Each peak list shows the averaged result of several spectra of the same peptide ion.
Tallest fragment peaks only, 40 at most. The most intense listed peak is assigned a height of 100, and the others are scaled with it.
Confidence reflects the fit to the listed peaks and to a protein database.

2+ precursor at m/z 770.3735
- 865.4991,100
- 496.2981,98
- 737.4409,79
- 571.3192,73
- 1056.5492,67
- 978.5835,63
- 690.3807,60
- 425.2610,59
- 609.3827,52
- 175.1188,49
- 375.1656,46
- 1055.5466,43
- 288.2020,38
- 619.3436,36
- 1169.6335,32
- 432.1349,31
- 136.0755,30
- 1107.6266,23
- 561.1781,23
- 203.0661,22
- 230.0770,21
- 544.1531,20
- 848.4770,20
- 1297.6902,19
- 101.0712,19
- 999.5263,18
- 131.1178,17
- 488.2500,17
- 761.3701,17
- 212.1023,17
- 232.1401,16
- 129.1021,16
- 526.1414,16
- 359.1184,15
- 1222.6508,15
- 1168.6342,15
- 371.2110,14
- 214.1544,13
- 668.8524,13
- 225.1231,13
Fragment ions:
| m/z | ion |
|---|---|
| 175.1188 | y1 |
| 288.2020 | y2 |
| 425.2610 | y3 |
| 496.2981 | y4 |
| 609.3827 | y5 |
| 737.4409 | y6 |
| 865.4991 | y7 |
| 978.5835 | y8 |
| 1107.6266 | y9 |
| 1222.6508 | y10 |
| 203.0661 | b2 |
| 848.4770 | y7-NH3 |
| 544.1531 | b5-H2O |
| 761.3701 | p-H2O++ |
| 101.0712 | imm(Q) |
Sequences that fit:
- SDN[+0.9840]DELQQIAHLR | almost certain
Monoisotopic mass: 1538.7325 Da
Explained intensity: 50%
Bond coverage: 11 of 12
Protein: Pyridoxine/pyridoxamine 5'-phosphate oxidase (pdxH, P0AFI7)
Location: 2-14
Taxon: Escherichia coli
Residues whose order the peaks leave open: S1-D2

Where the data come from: Material from Escherichia coli was analysed. How were the ions fragmented? By HCD.